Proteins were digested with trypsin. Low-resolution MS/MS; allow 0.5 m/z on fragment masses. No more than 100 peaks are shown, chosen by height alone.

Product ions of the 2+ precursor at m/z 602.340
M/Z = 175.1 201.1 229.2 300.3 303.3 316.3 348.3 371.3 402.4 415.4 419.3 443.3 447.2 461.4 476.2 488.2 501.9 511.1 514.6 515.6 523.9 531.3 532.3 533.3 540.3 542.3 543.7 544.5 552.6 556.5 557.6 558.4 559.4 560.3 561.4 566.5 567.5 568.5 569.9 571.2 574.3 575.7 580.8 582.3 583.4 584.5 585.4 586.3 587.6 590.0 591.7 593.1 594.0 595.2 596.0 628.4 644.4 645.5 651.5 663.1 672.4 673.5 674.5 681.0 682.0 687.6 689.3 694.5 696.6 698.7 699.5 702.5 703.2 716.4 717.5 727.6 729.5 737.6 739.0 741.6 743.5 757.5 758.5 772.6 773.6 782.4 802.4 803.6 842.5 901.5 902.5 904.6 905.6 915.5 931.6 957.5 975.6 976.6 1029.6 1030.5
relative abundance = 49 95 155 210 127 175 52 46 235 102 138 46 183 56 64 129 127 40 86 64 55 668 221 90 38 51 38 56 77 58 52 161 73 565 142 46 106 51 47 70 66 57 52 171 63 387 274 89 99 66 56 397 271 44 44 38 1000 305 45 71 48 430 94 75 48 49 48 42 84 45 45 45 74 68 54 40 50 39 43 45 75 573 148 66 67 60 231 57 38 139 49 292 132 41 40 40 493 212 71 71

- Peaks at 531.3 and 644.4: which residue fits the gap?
  The interval measures 113.1 and matches leucine or isoleucine (L/I), residue mass 113.1.

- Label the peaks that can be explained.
  y1 +R = 175.1, y2 +Q = 303.3, y3 +V = 402.4, y4 +E = 531.3, y5 +L = 644.4, y6 +I = 757.5, y7 +F = 904.6, y8 +A = 975.6, b2 +VE = 229.2, b3 +A = 300.3, b4 +F = 447.2, b5 +I = 560.3, b6 +L = 673.5, b7 +E = 802.4, b8 +V = 901.5, b9 +Q = 1029.6, b5-H2O = 542.3, a2 = 201.1, a4 = 419.3, precursor-H2O++ = 593.1, y4 13C = 532.3, b5 13C = 561.4, y5 13C = 645.5, b6 13C = 674.5, y6 13C = 758.5, b7 13C = 803.6, b8 13C = 902.5, y7 13C = 905.6, y8 13C = 976.6

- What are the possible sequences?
  1. VEAFILEVQR - 98%